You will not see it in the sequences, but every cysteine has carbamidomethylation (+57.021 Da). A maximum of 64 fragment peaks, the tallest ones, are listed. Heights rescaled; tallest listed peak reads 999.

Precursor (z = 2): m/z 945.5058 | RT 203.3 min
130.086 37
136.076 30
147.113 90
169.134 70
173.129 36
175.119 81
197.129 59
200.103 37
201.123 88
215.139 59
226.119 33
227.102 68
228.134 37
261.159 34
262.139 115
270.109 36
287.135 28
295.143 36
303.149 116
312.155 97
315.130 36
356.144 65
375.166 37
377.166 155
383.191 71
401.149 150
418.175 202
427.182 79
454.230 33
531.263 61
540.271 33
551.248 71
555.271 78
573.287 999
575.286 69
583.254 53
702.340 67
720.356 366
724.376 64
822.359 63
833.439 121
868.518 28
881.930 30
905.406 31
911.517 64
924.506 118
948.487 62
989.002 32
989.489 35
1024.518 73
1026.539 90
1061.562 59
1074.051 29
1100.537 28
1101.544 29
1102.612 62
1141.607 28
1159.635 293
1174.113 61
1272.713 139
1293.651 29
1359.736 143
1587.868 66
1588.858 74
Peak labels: 130.086 y1-NH3, 147.113 y1, 169.134 int PV-CO, 173.129 int LS-CO, 197.129 int PV, 201.123 int LS, 228.134 int LGG, 261.159 int LF, 262.139 y2, 303.149 b2, 312.155 int PVD, 377.166 y3, 401.149 b3-NH3, 418.175 b3, 427.182 int PVDD, 531.263 b4, 555.271 y5-H2O, 573.287 y5, 702.340 y6-H2O, 720.356 y6, 833.439 y7, 1102.612 y10, 1159.635 y11, 1272.713 y12, 1587.868 y15, 1588.858 y15 M+1
Proposed sequence: [+43.0058]-MKDLSLGGVLLFPVDDK (probable, 95%)
Monoisotopic mass: 1888.9968 Da; Mass error: +0.1 ppm; Bond coverage: 12 of 16; Protein: Chromodomain-helicase-DNA-binding protein 1-like (CHD1L, Q86WJ1); Position in protein: 772-788

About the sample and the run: Taxon: Homo sapiens. Recorded for this sample: strain: LoVo. The digesting enzyme was trypsin. These are HCD spectra.